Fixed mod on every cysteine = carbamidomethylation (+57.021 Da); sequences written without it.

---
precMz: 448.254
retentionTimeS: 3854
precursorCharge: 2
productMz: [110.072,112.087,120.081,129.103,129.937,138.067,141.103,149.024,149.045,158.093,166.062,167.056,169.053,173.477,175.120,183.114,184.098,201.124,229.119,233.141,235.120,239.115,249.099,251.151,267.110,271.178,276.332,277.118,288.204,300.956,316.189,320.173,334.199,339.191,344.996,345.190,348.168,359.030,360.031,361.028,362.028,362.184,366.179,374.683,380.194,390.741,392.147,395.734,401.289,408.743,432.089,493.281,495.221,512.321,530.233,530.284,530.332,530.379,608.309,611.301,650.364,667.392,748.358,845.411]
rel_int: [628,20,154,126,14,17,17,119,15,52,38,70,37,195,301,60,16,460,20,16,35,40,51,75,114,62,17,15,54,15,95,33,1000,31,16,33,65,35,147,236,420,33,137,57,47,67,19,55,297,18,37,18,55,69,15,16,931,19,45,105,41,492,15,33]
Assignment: DLHELLR
ID confidence: almost certain
Protein: Adenylyl-sulphate reductase, alpha subunit (aprA, Q72DT2)
Protein's organism: Nitratidesulfovibrio vulgaris
Order taken from the database: none
Identified fragments: 110.07 H immonium | 112.09 R-NH3 immonium | 158.09 y1-NH3 | 175.12 y1 | 201.12 a2 | 229.12 b2 | 239.12 internal HE-CO | 249.10 internal HE-H2O | 251.15 internal LH | 267.11 internal HE | 271.18 y2-NH3 | 288.20 y2 | 334.20 y5²⁺ | 348.17 b3-H2O | 362.18 internal LHE-H2O | 366.18 b3 | 380.19 internal LHE | 390.74 y6²⁺ | 401.29 y3 | 493.28 internal LHEL | 495.22 b4 | 512.32 y4-H2O | 530.33 y4 | 608.31 b5 | 650.36 y5-NH3 | 667.39 y5

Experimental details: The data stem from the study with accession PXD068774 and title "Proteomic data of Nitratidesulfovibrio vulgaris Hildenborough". The biological source of the sample is Nitratidesulfovibrio vulgaris str. Hildenborough. Conditions of this sample: strain: Hildenborough DSM 644; material: whole cell pellet; treatment: no sulfamethoxazole; dose: 0 µM; medium: hydrogen, acetate, sulfate; time: day 31, late stationary phase; extract: tryptic digest of crude extract. The proteins were cleaved with trypsin. Spectra were acquired by HCD fragmentation; the instrument was Orbitrap Fusion.